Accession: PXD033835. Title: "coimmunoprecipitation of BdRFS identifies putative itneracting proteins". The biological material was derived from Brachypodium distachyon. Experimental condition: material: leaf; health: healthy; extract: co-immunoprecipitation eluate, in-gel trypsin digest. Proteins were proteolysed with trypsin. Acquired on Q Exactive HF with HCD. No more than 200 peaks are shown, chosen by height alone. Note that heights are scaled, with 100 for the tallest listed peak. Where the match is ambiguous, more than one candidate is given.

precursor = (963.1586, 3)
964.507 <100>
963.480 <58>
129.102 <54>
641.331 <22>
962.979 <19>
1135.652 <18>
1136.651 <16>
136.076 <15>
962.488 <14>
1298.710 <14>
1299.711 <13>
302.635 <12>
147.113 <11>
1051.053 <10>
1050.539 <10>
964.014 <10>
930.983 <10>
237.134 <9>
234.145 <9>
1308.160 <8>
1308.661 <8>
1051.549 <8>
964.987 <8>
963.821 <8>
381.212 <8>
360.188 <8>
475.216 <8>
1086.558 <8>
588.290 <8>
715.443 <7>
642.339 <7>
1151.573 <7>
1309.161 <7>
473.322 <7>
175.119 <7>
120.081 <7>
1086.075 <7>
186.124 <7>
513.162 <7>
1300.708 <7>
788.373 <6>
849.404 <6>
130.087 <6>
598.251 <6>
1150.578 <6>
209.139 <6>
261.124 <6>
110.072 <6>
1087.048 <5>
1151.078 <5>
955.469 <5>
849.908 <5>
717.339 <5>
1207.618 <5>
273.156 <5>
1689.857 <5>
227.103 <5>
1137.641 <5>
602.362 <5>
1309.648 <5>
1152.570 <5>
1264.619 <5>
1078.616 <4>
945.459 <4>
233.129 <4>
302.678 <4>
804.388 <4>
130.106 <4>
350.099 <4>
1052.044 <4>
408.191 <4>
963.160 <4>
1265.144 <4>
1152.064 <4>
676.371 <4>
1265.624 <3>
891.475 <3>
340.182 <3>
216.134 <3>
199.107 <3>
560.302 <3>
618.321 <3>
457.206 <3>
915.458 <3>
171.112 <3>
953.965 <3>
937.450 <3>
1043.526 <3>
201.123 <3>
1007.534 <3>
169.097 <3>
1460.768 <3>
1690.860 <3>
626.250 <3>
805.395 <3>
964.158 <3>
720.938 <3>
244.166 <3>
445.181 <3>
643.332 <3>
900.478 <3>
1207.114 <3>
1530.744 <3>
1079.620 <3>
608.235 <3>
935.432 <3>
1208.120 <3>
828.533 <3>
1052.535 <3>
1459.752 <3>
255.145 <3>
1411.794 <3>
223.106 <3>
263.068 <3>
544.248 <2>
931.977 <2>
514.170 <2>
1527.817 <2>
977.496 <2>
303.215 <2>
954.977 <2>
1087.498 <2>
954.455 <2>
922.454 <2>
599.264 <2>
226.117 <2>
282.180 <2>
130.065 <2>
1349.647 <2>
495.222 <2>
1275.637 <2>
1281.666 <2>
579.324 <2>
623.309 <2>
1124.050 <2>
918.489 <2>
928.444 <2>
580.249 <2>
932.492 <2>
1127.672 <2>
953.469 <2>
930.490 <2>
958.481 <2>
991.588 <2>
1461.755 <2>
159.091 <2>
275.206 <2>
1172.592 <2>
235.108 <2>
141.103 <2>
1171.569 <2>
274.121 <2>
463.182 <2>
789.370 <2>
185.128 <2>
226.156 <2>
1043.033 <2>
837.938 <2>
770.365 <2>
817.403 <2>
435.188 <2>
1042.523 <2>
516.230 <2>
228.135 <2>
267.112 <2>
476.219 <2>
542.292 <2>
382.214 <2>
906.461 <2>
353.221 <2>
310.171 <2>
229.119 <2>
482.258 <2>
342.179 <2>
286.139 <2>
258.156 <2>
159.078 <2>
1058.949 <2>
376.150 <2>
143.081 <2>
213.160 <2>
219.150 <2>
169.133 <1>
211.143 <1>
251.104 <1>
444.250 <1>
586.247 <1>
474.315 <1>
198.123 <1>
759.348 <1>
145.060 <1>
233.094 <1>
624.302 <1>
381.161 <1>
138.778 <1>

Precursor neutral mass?
2886.454 Da, from (m/z − 1.00728) × 3.

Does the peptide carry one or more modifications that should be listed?
Nope.

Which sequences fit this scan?
SGKSDLEAPIAIRPTSETVMYPYFSK
Assignment confidence: near certain
Lower-ranked matches: none found

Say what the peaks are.
y1-H2O	129.102
y5	641.331
imm. Y	136.076
y1	147.113
y18++	1050.539
y2	234.145
y23++	1308.160
y23++ isotope	1308.661
y3	381.212
b4	360.188
b5	475.216
b6	588.290
y5 isotope	642.339
y20++ 2nd isotope	1151.573
y23++ 2nd isotope	1309.161
imm. F	120.081
y19++	1086.075
b8	788.373
y1-NH3	130.087
y20++	1150.578
y20++ isotope	1151.078
b7	717.339
y21++ isotope	1207.618
b3	273.156
y22++	1264.619
y16++	945.459
y6	804.388
y1-H2O isotope	130.106
int. PYF	408.191
y2-H2O	216.134
a6	560.302
b5-H2O	457.206
b20++ 2nd isotope	1043.526
y6 isotope	805.395
y21++	1207.114
y7	935.432
y21++ 2nd isotope	1208.120
b3-H2O	255.145
int. API	282.180
int. TVMY	495.222
y5-H2O	623.309
b21++	1124.050
b18-H2O++	918.489
b22++	1172.592
b8 isotope	789.370
b20++ isotope	1043.033
b8-H2O	770.365
b20++	1042.523
int. PTSET	516.230
b5 isotope	476.219
y3 isotope	382.214
b4-H2O	342.179
b6-NH3++	286.139
b2	145.060
y5-NH3	624.302